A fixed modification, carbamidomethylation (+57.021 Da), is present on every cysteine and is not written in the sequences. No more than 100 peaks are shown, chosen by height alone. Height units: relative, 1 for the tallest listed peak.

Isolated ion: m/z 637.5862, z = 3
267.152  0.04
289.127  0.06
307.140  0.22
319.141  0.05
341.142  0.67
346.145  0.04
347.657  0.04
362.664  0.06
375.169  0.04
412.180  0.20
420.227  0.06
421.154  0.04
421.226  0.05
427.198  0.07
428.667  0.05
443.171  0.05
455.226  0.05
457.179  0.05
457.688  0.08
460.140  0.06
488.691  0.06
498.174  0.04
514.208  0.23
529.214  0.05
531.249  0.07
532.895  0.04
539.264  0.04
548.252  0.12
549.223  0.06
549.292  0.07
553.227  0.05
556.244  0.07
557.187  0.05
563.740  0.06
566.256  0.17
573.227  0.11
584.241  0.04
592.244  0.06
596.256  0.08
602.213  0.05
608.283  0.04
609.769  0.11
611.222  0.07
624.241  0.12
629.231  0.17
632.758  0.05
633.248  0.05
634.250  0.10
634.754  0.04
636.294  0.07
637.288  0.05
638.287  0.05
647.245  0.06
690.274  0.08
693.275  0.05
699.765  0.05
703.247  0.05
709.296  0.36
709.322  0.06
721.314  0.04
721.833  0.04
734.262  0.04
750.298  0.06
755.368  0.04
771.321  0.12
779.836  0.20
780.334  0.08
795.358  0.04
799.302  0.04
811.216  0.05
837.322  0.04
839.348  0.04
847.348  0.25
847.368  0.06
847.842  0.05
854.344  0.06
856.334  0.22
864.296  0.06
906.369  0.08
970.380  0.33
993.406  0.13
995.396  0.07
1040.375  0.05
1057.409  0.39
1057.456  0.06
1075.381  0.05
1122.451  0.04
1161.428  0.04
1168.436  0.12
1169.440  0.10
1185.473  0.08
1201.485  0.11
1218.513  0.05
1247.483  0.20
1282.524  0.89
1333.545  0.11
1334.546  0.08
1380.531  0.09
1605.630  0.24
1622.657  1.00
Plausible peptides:
#1 GCAPGADPQSNM(+15.99)CELCK: 0.99
PTMs: oxidation on M12 | Chemical formula: C73H119N23O29S4 | Share of listed intensity explained: 63% | Cleavages seen: 12 of 16 | Residues whose order the peaks leave open: G1-C2, P4-G5, C13-E14, C16-K17
Fragment ions: 1622.657 y14; 1282.524 y10; 341.142 int. DPQ; 1057.409 y8; 709.296 y5; 970.380 y7; 847.348 y15++; 1605.630 y14-NH3; 514.208 b6; 856.334 y6; 307.140 y2; 412.180 int. ADPQ; 629.231 b7; 566.256 int. PGADPQ; 993.406 y8-CH4SO; 1168.436 y9-NH3; 1333.545 y11-CH4SO; 1169.440 y9-NH3 isotope; 1380.531 y11-NH3; 1334.546 y11-CH4SO isotope; 690.274 y11-H2O++; 1185.473 y9; 531.249 y4-H2O; 611.222 b7-H2O; 420.227 y3; 854.344 b9; 529.214 y8++; 428.667 y6++; 443.171 b5; 1040.375 y8-NH3; 632.758 y10-H2O++; 633.248 y10-NH3++; 584.241 y9-H2O++; 837.322 b9-NH3; 734.262 int. PQSNM(+15.99)C; 346.145 y5-H2O++

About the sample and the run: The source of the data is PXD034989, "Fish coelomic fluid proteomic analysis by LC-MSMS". Digestion of the proteins employed trypsin. The mass spectrometer was timsTOF Pro.